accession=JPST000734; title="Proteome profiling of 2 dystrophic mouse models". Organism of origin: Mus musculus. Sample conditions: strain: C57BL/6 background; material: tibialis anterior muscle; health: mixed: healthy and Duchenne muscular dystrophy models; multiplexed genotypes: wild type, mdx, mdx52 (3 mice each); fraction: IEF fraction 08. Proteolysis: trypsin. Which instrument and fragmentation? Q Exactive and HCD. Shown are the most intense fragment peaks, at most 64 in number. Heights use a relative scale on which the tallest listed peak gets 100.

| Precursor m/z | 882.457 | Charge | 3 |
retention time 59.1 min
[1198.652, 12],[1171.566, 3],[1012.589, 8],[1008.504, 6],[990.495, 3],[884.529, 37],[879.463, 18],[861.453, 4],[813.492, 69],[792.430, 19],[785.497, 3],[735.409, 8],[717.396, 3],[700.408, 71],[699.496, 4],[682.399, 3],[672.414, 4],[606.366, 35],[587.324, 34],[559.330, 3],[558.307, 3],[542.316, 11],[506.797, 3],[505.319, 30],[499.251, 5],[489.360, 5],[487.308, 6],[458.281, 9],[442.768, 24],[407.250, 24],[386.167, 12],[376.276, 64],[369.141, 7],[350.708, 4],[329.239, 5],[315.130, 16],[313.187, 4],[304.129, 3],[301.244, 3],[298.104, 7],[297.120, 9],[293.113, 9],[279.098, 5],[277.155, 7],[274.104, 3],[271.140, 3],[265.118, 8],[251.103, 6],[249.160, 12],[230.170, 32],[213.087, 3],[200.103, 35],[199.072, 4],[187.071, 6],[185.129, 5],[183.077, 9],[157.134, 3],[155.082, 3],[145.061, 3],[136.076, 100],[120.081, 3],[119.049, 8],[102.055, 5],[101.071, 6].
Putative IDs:
#1 (tmt)-VEEILAQADYLYESGETEK(tmt) (confidence 99%)
Calculated mass: 2644.3525 Da
Explained intensity: 84%
Taxon: Mus musculus
Fragment ions: 101.071 -> imm Q; 102.055 -> imm E; 136.076 -> imm Y; 145.061 -> int SG; 157.134 -> int LA-CO; 185.129 -> int LA; 187.071 -> int AD; 200.103 -> int AQ; 230.170 -> whole tag; 249.160 -> int YL-CO; 251.103 -> int DY-CO; 265.118 -> int YE-CO; 271.140 -> int AQA; 274.104 -> int ESG; 277.155 -> int YL; 279.098 -> int DY; 293.113 -> int YE; 301.244 -> a_1; 313.187 -> int LAQ; 315.130 -> int QAD; 329.239 -> b_1; 376.276 -> y_1; 386.167 -> int AQAD; 458.281 -> b_2; 487.308 -> y_2-H2O; 505.319 -> y_2; 559.330 -> a_3; 587.324 -> b_3; 606.366 -> y_3; 672.414 -> a_4; 682.399 -> b_4-H2O; 700.408 -> b_4; 717.396 -> y_4-H2O; 735.409 -> y_4; 785.497 -> a_5; 792.430 -> y_5; 813.492 -> b_5; 861.453 -> y_6-H2O; 879.463 -> y_6; 884.529 -> b_6; 990.495 -> y_7-H2O; 1008.504 -> y_7; 1012.589 -> b_7; 1171.566 -> y_8; 1198.652 -> b_9